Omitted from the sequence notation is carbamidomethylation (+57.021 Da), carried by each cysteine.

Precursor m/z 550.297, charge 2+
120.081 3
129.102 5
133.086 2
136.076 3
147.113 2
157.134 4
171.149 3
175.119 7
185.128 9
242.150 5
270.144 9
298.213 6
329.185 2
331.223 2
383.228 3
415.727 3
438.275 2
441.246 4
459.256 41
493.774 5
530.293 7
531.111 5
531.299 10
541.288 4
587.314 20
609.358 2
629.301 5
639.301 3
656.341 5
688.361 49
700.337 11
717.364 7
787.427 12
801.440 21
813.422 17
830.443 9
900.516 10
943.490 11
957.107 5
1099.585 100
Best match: [Acetyl]-AGVLADAERR
Probability: 99%
Molecular formula: C45H78N16O16; Matched intensity: 46%; Bond coverage: 6 of 9; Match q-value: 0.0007; Protein match: TOG domain-containing protein (CHLRE_01g015600v5, A0A2K3E5R0); Organism: Chlamydomonas reinhardtii
Matched peaks:
175.119 → y1
331.223 → y2
531.299 → y4
717.364 → y6
830.443 → y7
415.727 → y7^2
493.774 → y9^2
270.144 → b3
383.228 → b4
629.301 → y5-NH3
700.337 → y6-NH3
813.422 → y7-NH3
242.150 → a3
541.288 → precursor-H2O^2
1099.585 → precursor

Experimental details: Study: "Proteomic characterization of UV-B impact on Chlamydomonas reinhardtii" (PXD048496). The biological material was derived from Chlamydomonas reinhardtii. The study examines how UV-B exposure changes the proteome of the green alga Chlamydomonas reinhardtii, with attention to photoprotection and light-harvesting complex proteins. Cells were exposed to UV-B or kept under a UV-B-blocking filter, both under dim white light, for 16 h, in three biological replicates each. Recorded for this sample: material: cells, membrane-enriched pellet; treatment: control (UV-B blocked); time: 16 h; medium: High Salt Medium. The proteins were cleaved with trypsin. The peptides were measured on Q Exactive HF.